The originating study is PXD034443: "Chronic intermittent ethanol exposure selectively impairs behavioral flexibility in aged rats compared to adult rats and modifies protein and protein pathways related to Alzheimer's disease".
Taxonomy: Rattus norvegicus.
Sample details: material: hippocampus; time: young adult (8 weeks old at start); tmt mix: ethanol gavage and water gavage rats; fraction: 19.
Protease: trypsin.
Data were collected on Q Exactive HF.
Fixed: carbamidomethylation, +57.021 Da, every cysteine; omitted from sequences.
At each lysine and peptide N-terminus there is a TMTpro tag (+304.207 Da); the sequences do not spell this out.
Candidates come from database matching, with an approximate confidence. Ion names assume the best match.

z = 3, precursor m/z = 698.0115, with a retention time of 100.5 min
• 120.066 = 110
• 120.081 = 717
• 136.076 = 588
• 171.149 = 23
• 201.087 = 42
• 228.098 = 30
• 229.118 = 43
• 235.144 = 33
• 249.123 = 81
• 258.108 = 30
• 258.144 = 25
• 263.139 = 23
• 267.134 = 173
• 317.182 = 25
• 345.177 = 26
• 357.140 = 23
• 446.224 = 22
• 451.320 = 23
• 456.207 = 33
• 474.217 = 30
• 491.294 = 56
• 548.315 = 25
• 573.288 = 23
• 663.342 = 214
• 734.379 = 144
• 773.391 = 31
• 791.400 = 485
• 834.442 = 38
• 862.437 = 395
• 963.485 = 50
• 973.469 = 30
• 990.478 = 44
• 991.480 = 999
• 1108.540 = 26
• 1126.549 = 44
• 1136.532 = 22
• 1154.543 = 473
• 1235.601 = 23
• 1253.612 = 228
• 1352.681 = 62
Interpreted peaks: y1 = 120.07 | y2 = 267.13 | b1 = 491.29 | b2 = 548.32 | b3 = 663.34 | b4 = 734.38 | b5 = 791.40 | b6 = 862.44 | b7 = 991.48 | b8 = 1154.54 | b9 = 1253.61 | b10 = 1352.68 | y2-H2O = 249.12 | b5-H2O = 773.39 | b7-H2O = 973.47 | b8-H2O = 1136.53 | b9-H2O = 1235.60 | a6 = 834.44 | a7 = 963.49 | a8 = 1126.55 | int AE = 201.09 | int VE = 229.12 | int YV-CO = 235.14 | int GAE = 258.11 | int TGV = 258.14 | int YV = 263.14 | int STGV = 345.18 | imm. F = 120.08 | imm. Y = 136.08
Top candidate: WGDAGAEYVVESTGVFT (very high)
Modifications: only the fixed ones
Elemental formula: C89[13C]7H139N19[15N]2O31
Backbone bonds with an ion: 12 of 16
Neutral mass: 2091.013 Da